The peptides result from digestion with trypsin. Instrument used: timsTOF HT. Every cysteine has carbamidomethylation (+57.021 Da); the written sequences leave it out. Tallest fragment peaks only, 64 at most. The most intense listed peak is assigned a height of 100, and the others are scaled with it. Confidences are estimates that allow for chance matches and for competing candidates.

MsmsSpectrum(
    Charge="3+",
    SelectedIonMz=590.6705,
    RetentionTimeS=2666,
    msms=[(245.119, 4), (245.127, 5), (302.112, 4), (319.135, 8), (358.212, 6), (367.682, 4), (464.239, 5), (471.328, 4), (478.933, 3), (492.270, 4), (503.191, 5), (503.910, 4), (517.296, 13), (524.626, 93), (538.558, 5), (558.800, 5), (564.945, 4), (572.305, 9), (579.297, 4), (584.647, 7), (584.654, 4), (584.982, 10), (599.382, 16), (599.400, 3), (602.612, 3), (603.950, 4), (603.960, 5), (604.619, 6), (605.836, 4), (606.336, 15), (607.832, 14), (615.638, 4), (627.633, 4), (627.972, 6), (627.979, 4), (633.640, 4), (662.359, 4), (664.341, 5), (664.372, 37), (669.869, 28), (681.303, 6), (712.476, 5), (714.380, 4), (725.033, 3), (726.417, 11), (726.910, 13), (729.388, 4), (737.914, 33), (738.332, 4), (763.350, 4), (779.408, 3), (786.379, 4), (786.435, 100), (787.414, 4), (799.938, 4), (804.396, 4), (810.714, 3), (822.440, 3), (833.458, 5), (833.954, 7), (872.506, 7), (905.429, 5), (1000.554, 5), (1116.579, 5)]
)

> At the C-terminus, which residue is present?
Lysine, i.e. K.

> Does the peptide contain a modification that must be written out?
No modifications to list.

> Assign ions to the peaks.
471.328: y(4) | 599.382: y(5) | 712.476: y(6) | 872.506: y(7) | 1000.554: y(8) | 607.832: y(10)^2 | 664.372: y(11)^2 | 737.914: y(12)^2 | 786.435: y(13)^2 | 524.626: y(13)^3 | 714.380: b(12)^2 | 492.270: y(8)-NH3^2 | 729.388: y(12)-NH3^2 | 358.212: int. PFI | 503.191: int. VDQC | 572.305: int. PFIVD

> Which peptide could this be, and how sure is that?
VVPFIVDQCIQKPVK
Conf.: high